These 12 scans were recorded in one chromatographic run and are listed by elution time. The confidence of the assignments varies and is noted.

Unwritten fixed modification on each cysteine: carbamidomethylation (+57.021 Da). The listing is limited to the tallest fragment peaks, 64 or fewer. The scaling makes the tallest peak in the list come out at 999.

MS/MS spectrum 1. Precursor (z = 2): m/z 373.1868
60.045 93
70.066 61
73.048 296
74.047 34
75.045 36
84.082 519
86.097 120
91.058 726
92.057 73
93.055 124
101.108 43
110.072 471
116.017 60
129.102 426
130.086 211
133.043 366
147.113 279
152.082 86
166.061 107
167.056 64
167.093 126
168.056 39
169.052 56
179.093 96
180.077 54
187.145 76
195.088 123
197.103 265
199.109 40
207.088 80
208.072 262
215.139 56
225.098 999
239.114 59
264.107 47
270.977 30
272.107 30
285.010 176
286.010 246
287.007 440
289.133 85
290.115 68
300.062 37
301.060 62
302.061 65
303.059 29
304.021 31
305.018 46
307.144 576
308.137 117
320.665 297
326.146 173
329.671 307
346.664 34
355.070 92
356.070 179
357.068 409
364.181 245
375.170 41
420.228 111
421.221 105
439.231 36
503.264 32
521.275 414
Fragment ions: 147.113 -> y1 +K | 521.275 -> y5 | 329.671 -> y6 2+ +H | 225.098 -> b2 +SH | 129.102 -> y1-H2O | 130.086 -> y1-NH3 | 503.264 -> y5-H2O | 320.665 -> y6-H2O 2+ | 207.088 -> b2-H2O | 264.107 -> b3-H2O | 60.045 -> a1 | 197.103 -> a2 | 364.181 -> p-H2O 2+ | 375.170 -> internal GVMS | 84.082 -> immonium K-NH3 | 101.108 -> immonium K | 110.072 -> immonium H
Peptide call: SHGVMSK 45%; alternatively another sequence or form 55%

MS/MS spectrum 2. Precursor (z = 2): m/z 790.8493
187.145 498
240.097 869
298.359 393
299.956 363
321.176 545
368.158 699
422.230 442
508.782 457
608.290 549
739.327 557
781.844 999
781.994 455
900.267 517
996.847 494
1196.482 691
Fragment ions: 321.176 -> y3 +SSK | 422.230 -> y4 +T | 608.290 -> y6 +GE | 739.327 -> y7 +M | 240.097 -> b2-NH3 | 368.158 -> b3-NH3 | 781.844 -> p-H2O 2+
Peptide call: QQQNDVEMGETSSK 90%
Cleavages seen: 4 of 13
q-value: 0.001

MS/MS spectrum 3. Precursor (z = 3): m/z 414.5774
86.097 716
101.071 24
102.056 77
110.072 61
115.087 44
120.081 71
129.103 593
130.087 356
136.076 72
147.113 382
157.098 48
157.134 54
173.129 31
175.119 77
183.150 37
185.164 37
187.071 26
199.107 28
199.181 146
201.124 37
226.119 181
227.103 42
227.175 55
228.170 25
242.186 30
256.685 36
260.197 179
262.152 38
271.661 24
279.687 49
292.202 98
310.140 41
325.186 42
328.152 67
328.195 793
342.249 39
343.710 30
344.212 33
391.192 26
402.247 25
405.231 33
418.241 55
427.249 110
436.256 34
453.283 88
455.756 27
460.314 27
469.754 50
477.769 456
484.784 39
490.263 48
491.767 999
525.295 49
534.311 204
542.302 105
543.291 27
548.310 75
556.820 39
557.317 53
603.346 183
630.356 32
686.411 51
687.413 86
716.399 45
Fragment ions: no assignments
Peptide call: unidentified

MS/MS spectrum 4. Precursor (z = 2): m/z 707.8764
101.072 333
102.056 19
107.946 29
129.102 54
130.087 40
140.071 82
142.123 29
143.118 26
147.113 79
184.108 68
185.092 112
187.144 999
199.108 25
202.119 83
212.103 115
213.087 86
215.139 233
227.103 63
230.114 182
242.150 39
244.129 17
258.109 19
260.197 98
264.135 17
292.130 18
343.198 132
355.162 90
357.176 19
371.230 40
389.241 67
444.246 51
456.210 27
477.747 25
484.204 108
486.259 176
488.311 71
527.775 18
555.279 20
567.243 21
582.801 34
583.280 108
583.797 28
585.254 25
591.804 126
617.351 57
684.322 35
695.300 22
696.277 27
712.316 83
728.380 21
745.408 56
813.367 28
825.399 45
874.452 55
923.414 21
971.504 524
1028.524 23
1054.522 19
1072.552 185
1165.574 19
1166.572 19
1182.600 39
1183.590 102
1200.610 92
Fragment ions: no assignments
Peptide call: unassigned

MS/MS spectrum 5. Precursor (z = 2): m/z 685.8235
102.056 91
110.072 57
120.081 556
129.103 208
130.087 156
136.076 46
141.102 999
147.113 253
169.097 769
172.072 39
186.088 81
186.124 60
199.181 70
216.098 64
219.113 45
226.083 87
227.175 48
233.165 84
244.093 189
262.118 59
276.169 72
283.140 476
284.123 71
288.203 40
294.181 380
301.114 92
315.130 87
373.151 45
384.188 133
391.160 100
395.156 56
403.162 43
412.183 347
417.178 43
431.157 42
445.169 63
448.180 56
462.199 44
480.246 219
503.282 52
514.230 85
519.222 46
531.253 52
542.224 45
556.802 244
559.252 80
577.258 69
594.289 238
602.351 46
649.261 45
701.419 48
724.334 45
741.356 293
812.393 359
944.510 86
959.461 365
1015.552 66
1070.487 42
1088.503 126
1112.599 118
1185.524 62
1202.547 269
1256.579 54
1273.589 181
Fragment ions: 147.113 -> y1 +K | 294.181 -> y2 +F | 480.246 -> y4 +GE | 594.289 -> y5 +N | 741.356 -> y6 +F | 812.393 -> y7 +A | 959.461 -> y8 +F | 1088.503 -> y9 +E | 1202.547 -> y10 +N | 1273.589 -> y11 +A | 169.097 -> b2 +PA | 283.140 -> b3 +N | 412.183 -> b4 +E | 559.252 -> b5 +F | 129.103 -> y1-H2O | 130.087 -> y1-NH3 | 276.169 -> y2-H2O | 577.258 -> y5-NH3 | 724.334 -> y6-NH3 | 1070.487 -> y9-H2O | 1185.524 -> y10-NH3 | 395.156 -> b4-NH3 | 542.224 -> b5-NH3 | 141.102 -> a2 | 384.188 -> a4 | 531.253 -> a5 | 172.072 -> internal NG | 186.088 -> internal AN | 216.098 -> internal NE-CO | 219.113 -> internal FA | 226.083 -> internal NE-H2O | 244.093 -> internal NE | 262.118 -> internal FN | 301.114 -> internal NGE | 315.130 -> internal ANE | 373.151 -> internal NEF-H2O | 391.160 -> internal NEF | 448.180 -> internal FNGE | 462.199 -> internal ANEF | 102.056 -> immonium E | 120.081 -> immonium F
Peptide call: PANEFAFNGEFK 90%
Cleavages seen: 10 of 11

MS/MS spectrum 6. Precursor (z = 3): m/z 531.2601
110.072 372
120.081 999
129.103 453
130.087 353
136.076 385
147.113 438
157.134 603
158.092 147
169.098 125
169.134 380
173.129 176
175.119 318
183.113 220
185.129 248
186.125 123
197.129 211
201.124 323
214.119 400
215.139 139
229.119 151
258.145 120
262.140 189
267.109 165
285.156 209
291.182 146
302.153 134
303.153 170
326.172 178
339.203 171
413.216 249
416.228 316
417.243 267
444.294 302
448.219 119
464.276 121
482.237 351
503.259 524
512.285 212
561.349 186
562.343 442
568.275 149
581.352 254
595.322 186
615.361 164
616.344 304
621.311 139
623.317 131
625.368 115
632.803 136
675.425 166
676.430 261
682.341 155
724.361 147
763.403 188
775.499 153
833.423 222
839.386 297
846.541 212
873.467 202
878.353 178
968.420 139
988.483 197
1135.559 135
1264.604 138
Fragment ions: no assignments
Peptide call: unassigned

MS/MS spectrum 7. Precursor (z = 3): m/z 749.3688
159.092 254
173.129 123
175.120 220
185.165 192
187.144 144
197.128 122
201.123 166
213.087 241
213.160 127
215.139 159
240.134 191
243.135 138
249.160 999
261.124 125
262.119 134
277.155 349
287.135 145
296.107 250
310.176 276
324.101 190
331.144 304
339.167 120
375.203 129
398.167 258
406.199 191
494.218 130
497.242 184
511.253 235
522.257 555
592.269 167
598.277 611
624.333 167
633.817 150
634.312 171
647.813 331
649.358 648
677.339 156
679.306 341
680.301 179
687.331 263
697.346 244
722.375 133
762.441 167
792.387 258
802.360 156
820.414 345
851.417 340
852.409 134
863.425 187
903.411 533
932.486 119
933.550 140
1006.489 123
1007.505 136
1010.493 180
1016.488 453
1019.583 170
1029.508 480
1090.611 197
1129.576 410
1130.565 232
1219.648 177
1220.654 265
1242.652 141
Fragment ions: 175.120 -> y1 +R | 687.331 -> y5 | 802.360 -> y6 +D | 903.411 -> y7 +T | 1016.488 -> y8 +I | 1129.576 -> y9 +L | 1242.652 -> y10 +L | 820.414 -> y14 2+ | 331.144 -> b3 +GLC | 522.257 -> y4-H2O | 262.119 -> y4-NH3 2+ | 1029.508 -> y17-H2O 2+ | 398.167 -> internal PDGQ | 511.253 -> internal PDGQL | 624.333 -> internal PDGQLL
Peptide call: GLCYLPDGQLLITDFNNHR 90%
Cleavages seen: 9 of 18
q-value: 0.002
Apparently also in the isolation window: YLEASGLLPYLEK/2 at m/z 748.41, with 277.155 -> b2 | 406.199 -> b3 | 649.358 -> y5 | 762.441 -> y6 | 1019.583 -> y9 | 1090.611 -> y10 | 1220.654 -> b11

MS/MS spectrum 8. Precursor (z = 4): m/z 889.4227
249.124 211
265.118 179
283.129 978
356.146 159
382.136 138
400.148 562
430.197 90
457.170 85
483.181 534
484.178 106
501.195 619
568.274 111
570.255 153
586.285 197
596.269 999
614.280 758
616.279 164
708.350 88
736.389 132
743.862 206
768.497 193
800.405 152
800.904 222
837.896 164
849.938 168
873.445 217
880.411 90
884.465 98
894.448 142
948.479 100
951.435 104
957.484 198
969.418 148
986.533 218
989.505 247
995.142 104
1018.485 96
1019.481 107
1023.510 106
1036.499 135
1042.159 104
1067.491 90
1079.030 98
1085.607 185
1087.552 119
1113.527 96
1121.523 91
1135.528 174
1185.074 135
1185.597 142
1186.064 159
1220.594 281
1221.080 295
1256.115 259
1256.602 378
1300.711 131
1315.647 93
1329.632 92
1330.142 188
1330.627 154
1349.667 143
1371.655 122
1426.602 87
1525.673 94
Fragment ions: no assignments
Peptide call: unknown

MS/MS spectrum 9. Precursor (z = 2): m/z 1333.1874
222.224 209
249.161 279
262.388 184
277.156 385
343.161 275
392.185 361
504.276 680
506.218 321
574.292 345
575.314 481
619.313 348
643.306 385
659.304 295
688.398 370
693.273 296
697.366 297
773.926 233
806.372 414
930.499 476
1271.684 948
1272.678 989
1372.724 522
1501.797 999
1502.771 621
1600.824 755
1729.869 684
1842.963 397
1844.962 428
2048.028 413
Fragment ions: no assignments
Peptide call: not identified

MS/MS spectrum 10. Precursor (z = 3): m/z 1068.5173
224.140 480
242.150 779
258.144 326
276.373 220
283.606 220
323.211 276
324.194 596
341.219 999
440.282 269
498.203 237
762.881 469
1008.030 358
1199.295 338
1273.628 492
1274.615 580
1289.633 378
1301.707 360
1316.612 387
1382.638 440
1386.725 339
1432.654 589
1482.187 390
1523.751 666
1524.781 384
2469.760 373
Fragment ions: no assignments
Peptide call: unknown

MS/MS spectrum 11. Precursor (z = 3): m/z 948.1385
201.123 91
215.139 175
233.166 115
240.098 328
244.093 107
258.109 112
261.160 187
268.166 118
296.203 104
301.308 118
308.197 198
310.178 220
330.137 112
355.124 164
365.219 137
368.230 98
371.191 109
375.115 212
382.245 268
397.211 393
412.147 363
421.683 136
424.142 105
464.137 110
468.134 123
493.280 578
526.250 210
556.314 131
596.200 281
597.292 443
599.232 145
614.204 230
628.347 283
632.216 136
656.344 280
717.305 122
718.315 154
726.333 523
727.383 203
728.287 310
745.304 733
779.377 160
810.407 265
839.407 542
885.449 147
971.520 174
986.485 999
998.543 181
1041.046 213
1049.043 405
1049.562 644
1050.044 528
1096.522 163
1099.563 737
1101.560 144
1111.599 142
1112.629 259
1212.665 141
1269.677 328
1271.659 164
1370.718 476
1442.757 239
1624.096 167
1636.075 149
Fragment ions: no assignments
Peptide call: no confident match

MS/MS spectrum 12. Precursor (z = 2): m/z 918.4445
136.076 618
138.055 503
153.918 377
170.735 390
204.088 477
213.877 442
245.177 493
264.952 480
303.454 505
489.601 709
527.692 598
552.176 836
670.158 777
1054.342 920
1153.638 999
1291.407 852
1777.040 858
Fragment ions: 1153.638 -> b10
Peptide call: LIDRAQTQLNSCCTR 50%; alternatively another sequence or form 50%

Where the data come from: The protease here was trypsin. The technique used to fragment the peptides was HCD.